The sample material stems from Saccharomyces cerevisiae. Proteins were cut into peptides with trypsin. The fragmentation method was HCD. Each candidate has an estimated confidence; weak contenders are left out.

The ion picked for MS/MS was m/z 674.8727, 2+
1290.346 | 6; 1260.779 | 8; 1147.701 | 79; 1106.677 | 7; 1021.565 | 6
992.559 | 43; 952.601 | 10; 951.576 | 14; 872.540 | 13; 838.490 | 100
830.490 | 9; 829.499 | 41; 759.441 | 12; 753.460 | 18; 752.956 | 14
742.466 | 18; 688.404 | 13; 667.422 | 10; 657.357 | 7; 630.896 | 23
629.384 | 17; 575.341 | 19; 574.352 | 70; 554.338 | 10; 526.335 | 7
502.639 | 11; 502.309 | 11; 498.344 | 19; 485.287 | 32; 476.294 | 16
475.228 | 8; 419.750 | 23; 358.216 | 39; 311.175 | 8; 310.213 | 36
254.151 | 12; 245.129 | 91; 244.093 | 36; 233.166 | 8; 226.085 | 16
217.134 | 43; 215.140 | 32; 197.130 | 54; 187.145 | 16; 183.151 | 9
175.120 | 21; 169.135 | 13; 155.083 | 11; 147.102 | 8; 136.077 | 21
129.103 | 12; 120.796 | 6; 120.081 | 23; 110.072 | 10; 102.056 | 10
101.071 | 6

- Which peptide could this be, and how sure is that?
  - ENIYSLMPIIR [very high]

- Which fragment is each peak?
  [(175.120, "y1+"), (498.344, "y4+"), (629.384, "y5+"), (742.466, "y6+"), (829.499, "y7+"), (992.559, "y8+"), (244.093, "b2+"), (226.085, "b2-H2O+"), (102.056, "a1+"), (136.077, "imm(Y)")]

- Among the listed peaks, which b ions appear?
  b2.

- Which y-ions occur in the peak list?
  y1, y4, y5, y6, y7 and y8.

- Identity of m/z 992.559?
  For m/z 992.559, the assignment is y8+: the last 8 residues (YSLMPIIR), charge 1+.